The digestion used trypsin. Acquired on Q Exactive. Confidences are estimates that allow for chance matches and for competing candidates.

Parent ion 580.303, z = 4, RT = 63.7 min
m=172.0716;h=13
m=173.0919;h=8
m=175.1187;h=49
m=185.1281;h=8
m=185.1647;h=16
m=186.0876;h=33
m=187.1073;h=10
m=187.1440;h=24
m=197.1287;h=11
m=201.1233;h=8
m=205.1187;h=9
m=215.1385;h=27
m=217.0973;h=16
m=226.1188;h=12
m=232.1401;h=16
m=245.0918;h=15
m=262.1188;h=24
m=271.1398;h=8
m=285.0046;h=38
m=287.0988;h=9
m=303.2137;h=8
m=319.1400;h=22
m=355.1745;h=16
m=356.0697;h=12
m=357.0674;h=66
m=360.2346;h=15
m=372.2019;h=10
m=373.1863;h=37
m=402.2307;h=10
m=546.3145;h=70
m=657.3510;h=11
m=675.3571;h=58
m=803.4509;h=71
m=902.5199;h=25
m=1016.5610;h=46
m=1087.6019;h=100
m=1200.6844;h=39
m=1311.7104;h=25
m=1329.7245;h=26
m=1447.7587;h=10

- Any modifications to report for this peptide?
  No modification to report.

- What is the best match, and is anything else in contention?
  FNGVLTDNGAEIANVKEWGKR
Certainty: 99%

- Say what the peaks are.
  172.07 [int(NG)], 175.12 [y1], 185.13 [int(IA)], 186.09 [int(AN)], 187.14 [int(LT-CO)], 197.13 [int(LT-H2O)], 215.14 [int(LT)], 245.09 [b2-NH3], 262.12 [b2], 271.14 [int(NGV)], 287.10 [int(DNG)], 303.21 [y2], 319.14 [b3], 360.23 [y3], 372.20 [int(WGK)], 402.23 [y6++], 546.31 [y4], 657.35 [y5-H2O], 675.36 [y5], 803.45 [y6], 902.52 [y7], 1016.56 [y8], 1087.60 [y9], 1200.68 [y10], 1311.71 [y11-H2O], 1329.72 [y11]

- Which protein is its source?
  Small ribosomal subunit protein bS6 (rpsF, A0A0B6AD86), residues 26 to 46.

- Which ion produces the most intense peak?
  Peak at m/z 1087.6019, assigned y9: the last 9 residues (ANVKEWGKR), charge 1+.